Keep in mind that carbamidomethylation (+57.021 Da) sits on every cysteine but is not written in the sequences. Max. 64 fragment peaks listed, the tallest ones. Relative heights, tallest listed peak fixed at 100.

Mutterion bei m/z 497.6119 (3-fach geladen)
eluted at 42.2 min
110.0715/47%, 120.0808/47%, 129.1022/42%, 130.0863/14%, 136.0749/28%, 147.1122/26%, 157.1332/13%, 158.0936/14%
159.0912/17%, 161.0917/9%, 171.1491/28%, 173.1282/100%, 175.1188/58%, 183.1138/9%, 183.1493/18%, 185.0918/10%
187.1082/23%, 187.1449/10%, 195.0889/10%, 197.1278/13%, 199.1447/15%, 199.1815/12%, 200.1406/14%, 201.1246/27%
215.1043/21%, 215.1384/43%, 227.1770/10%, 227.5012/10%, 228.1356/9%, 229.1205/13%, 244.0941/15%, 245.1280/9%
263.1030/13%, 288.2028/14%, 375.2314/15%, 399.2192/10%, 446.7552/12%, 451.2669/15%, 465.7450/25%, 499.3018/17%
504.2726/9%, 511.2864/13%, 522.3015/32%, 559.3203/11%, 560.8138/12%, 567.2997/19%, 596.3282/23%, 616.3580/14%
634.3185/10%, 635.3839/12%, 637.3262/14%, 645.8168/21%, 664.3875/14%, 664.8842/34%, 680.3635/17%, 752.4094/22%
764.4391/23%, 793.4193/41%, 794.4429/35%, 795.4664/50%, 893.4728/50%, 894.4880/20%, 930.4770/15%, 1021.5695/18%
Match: IENLKEELAYLR - 0.99
Modifications: none; Calculated mass: 1489.8140 Da; Error: -0.1 ppm; Intensity explained: 25%; Bonds covered: 8 of 11; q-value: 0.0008; Order not fixed by the main ion series: I1-L4
Assignments:
110.0715/47% "?", 120.0808/47% "?", 129.1022/42% "?", 130.0863/14% "?", 136.0749/28% "imm. Y", 147.1122/26% "?", 157.1332/13% "?", 158.0936/14% "y1-NH3+"
159.0912/17% "?", 161.0917/9% "?", 171.1491/28% "?", 173.1282/100% "?", 175.1188/58% "y1+", 183.1138/9% "?", 183.1493/18% "?", 185.0918/10% "?"
187.1082/23% "?", 187.1449/10% "?", 195.0889/10% "?", 197.1278/13% "?", 199.1447/15% "?", 199.1815/12% "?", 200.1406/14% "?", 201.1246/27% "?"
215.1043/21% "?", 215.1384/43% "a2+", 227.1770/10% "?", 227.5012/10% "?", 228.1356/9% "?", 229.1205/13% "?", 244.0941/15% "?", 245.1280/9% "?"
263.1030/13% "?", 288.2028/14% "y2+", 375.2314/15% "?", 399.2192/10% "?", 446.7552/12% "?", 451.2669/15% "y3+", 465.7450/25% "?", 499.3018/17% "?"
504.2726/9% "?", 511.2864/13% "y8++", 522.3015/32% "y4+", 559.3203/11% "y9-NH3++", 560.8138/12% "?", 567.2997/19% "?", 596.3282/23% "?", 616.3580/14% "?"
634.3185/10% "?", 635.3839/12% "y5+", 637.3262/14% "?", 645.8168/21% "?", 664.3875/14% "?", 664.8842/34% "?", 680.3635/17% "y11-H2O++", 752.4094/22% "?"
764.4391/23% "y6+", 793.4193/41% "?", 794.4429/35% "?", 795.4664/50% "?", 893.4728/50% "y7+", 894.4880/20% "?", 930.4770/15% "?", 1021.5695/18% "y8+"

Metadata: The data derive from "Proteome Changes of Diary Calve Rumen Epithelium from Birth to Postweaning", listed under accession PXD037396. The sample was sourced from Bos taurus. The sample: strain: Holstein; material: rumen epithelium. Proteolytic enzyme: trypsin. Precursors were fragmented using HCD; instrument: Q Exactive HF.